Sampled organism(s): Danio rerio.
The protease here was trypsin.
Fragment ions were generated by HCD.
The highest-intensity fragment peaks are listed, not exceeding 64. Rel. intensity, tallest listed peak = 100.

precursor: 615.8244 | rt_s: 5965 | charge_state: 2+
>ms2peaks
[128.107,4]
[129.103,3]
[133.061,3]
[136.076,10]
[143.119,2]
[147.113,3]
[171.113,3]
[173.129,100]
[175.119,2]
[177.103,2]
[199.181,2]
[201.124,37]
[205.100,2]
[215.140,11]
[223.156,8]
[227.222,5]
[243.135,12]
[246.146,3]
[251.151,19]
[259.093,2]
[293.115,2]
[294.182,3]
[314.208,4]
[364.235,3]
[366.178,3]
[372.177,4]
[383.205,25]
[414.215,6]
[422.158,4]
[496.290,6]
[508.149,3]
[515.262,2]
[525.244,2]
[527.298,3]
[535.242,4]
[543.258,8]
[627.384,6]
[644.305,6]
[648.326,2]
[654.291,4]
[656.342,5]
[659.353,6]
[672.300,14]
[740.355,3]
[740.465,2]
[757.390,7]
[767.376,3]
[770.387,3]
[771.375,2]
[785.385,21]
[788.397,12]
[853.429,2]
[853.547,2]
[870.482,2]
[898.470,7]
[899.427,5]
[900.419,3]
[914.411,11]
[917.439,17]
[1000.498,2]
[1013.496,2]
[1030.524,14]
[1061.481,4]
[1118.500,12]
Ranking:
- SIIEEYLHIN (confidence 99%)
Modifications: none; Elemental formula: C56H87N13O18; Precursor error: +4.1 ppm; Backbone bonds with an ion: 8 of 9; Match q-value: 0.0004; Protein match: Eukaryotic translation initiation factor 4 gamma 1a isoform X1 (eif4g1a, A0A8M3B020); Organism: Danio rerio; Cleavage: one end was not made by the enzyme
Peak labels: 173.129 a2, 201.124 b2, 383.205 y3, 251.151 int(LH), 917.439 y7, 1030.524 y8, 788.397 y6, 243.135 int(IE), 215.140 int(IE-CO), 136.076 imm Y, 543.258 int(EYLH), 223.156 int(LH-CO), 414.215 int(YLH), 496.290 y4, 659.353 y5, 899.427 y7-H2O, 314.208 b3, 535.242 int(IEEY), 422.158 int(EEY), 372.177 int(IEE), 364.235 int(LHI), 527.298 int(YLHI), 900.419 y7-NH3, 133.061 y1, 246.146 y2, 770.387 y6-H2O, 366.178 y3-NH3, 771.375 y6-NH3, 1013.496 y8-NH3, 259.093 int(EE), 293.115 int(EY)